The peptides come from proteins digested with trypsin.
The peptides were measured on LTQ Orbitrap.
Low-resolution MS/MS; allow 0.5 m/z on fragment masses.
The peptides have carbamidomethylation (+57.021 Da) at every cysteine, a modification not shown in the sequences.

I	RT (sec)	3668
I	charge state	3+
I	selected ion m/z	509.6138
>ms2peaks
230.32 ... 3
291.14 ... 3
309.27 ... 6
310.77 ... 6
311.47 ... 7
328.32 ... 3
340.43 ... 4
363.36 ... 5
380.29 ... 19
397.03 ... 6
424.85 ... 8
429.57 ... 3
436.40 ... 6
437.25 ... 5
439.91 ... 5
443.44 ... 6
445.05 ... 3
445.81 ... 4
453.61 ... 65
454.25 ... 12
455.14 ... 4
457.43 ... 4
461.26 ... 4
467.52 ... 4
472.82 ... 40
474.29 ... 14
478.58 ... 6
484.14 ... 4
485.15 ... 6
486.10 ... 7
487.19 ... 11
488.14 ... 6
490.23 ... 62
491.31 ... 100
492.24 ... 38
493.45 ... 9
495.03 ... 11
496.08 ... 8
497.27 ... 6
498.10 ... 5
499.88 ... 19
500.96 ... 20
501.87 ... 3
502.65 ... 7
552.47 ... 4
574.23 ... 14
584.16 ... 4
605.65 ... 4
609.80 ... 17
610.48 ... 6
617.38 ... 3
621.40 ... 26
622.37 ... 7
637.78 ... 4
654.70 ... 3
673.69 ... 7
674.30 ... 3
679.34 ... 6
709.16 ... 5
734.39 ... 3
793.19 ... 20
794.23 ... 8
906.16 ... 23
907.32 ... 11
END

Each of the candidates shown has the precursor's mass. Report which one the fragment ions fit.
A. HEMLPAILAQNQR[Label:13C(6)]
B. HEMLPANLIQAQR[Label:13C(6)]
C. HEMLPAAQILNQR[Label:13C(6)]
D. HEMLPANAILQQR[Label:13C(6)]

Answer: B
Matching the b and y ions to the spectrum gives 11 for A, 15 for B, 9 for C and 10 for D.

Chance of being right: 98%
Peak identities: 309.27: y2; 380.29: y3; 621.40: y5; 734.39: y6; 424.85: y7++; 679.34: b6; 793.19: b7; 906.16: b8; 453.61: b8++; 574.23: b10++; 609.80: b11++; 490.23: y4-H2O; 622.37: y5 iso1; 794.23: b7 iso1; 907.32: b8 iso1